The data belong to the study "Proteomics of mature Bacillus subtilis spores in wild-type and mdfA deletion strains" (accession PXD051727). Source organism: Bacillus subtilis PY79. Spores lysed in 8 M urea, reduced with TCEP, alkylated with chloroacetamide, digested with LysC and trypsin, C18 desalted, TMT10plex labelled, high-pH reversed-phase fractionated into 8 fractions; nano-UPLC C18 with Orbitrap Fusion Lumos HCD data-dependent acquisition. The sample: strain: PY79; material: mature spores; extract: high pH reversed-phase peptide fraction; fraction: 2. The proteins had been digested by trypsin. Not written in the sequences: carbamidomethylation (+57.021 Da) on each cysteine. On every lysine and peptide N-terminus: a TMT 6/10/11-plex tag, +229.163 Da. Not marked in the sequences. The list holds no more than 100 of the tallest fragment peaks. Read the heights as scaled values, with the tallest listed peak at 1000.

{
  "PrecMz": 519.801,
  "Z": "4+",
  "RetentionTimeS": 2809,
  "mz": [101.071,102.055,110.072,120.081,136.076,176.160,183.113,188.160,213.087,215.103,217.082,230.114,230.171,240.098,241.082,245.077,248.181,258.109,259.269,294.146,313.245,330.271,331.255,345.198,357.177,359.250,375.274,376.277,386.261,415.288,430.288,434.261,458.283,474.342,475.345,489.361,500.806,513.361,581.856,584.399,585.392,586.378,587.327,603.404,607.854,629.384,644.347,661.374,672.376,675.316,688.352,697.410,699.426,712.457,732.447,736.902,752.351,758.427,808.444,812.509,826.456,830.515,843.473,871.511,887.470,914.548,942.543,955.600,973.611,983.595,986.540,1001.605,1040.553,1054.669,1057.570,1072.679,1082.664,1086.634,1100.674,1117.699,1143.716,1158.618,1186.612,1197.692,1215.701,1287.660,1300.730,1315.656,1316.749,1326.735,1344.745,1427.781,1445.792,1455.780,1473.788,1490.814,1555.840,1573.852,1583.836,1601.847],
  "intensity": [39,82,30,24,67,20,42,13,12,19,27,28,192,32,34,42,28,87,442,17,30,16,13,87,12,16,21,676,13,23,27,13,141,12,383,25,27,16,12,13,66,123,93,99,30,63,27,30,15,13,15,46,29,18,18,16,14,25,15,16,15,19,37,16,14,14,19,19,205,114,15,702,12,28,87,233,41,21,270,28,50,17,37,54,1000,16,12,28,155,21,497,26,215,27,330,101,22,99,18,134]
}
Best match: DLEGKVDEEQVK
Posterior probability: 0.99
Could also be: none in contention
Calculated monoisotopic mass: 2075.1719 Da | Matched intensity: 79% | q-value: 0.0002 | Protein match: Chaperone protein DnaK (dnaK, P17820) | Observed mass: 2075.175 Da
Matched peaks:
| m/z | ion |
|---|---|
| 376.28 | y1 |
| 475.35 | y2 |
| 603.40 | y3 |
| 732.45 | y4 |
| 345.20 | b1 |
| 458.28 | b2 |
| 587.33 | b3 |
| 644.35 | b4 |
| 1001.61 | b5 |
| 1100.67 | b6 |
| 1215.70 | b7 |
| 1344.75 | b8 |
| 1473.79 | b9 |
| 1601.85 | b10 |
| 359.25 | y1-NH3 |
| 585.39 | y3-H2O |
| 586.38 | y3-NH3 |
| 843.47 | y5-H2O |
| 1057.57 | y7-H2O |
| 983.60 | b5-H2O |
| 1082.66 | b6-H2O |
| 1197.69 | b7-H2O |
| 1326.74 | b8-H2O |
| 1455.78 | b9-H2O |
| 1583.84 | b10-H2O |
| 430.29 | a2 |
| 973.61 | a5 |
| 1072.68 | a6 |
| 1316.75 | a8 |
| 1445.79 | a9 |
| 1573.85 | a10 |
| 215.10 | int VD |
| 217.08 | int DE-CO |
| 230.11 | int EQ-CO |
| 240.10 | int EQ-H2O |
| 245.08 | int DE |
| 258.11 | int EQ |
| 357.18 | int EQV |
| 415.29 | int GK |
| 629.38 | int GKVD |
| 101.07 | Q immonium |
| 102.06 | E immonium |
| 230.17 | whole tag |